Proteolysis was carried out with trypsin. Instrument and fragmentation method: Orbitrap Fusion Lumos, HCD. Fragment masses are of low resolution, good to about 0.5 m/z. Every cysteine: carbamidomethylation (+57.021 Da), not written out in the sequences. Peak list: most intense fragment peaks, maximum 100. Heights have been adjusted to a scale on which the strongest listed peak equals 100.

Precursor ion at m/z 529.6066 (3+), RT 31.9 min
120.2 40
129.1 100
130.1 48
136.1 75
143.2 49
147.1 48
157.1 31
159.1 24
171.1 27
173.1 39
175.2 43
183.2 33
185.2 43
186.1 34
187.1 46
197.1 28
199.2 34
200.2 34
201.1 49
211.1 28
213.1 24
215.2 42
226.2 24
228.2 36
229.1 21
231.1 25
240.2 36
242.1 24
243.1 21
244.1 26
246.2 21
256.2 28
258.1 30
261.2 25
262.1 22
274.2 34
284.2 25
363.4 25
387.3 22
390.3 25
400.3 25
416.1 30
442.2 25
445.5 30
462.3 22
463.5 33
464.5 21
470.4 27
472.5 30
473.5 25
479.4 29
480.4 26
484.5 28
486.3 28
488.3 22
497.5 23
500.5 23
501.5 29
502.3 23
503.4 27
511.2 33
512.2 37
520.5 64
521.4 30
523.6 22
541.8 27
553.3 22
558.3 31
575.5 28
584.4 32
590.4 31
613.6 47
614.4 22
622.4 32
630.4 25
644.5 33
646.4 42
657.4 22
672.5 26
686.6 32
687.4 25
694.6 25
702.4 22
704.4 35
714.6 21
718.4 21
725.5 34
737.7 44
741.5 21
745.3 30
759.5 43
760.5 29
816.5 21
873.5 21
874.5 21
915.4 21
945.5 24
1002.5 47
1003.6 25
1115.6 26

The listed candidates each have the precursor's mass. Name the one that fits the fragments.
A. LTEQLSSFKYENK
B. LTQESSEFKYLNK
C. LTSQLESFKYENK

A - LTEQLSSFKYENK. b and y ions matched: 16 for A, 11 for B and 10 for C.

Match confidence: 99%
Identified fragments: 129.1 = y1-H2O, 136.1 = Y immonium, 147.1 = y1, 1002.5 = y8, 187.1 = a2, 737.7 = y12++, 759.5 = b7, 215.2 = b2, 120.2 = F immonium, 622.4 = y10++, 558.3 = y9++, 197.1 = b2-H2O, 672.5 = b6, 1115.6 = y9, 261.2 = y2, 390.3 = y3, 1003.6 = y8 M+1, 553.3 = y4, 915.4 = y7